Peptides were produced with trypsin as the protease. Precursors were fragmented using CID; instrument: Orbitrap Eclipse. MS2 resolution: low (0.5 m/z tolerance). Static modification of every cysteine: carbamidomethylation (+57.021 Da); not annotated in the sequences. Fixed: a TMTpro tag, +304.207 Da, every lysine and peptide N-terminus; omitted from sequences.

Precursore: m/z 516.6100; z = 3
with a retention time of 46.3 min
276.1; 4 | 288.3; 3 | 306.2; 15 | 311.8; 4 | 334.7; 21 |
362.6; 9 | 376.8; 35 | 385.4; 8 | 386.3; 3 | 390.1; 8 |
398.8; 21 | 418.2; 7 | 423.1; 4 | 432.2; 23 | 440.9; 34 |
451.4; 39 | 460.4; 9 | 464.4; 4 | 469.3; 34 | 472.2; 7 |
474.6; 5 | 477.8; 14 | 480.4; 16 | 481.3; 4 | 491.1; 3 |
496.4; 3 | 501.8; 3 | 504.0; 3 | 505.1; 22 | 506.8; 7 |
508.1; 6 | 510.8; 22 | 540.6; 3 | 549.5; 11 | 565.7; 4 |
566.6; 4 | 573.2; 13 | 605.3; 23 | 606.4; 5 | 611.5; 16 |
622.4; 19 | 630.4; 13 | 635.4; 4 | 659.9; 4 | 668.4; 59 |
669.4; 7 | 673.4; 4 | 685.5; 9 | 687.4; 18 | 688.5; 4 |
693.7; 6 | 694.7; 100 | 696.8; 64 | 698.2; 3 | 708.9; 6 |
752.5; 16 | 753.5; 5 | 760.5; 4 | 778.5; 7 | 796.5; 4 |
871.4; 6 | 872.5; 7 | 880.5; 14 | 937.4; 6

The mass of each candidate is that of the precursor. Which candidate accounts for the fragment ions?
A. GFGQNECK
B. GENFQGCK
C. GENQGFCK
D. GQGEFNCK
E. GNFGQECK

Choice B (GENFQGCK). Matched b and y ions stand at 7 for A, 14 for B, 8 for C, 6 for D and 5 for E.

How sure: firm
What each peak is: 306.2 = y2 2+ | 334.7 = y3 2+ | 376.8 = b4 2+ | 398.8 = y4 2+ | 440.9 = b5 2+ | 451.4 = y1 | 460.4 = b6-H2O 2+ | 469.3 = b6 2+ | 510.8 = parent-H2O 3+ | 549.5 = b7 2+ | 605.3 = b3 | 606.4 = b3 13C | 611.5 = y2 | 668.4 = y3 | 669.4 = y3 13C | 752.5 = b4 | 753.5 = b4 13C | 796.5 = y4 | 880.5 = b5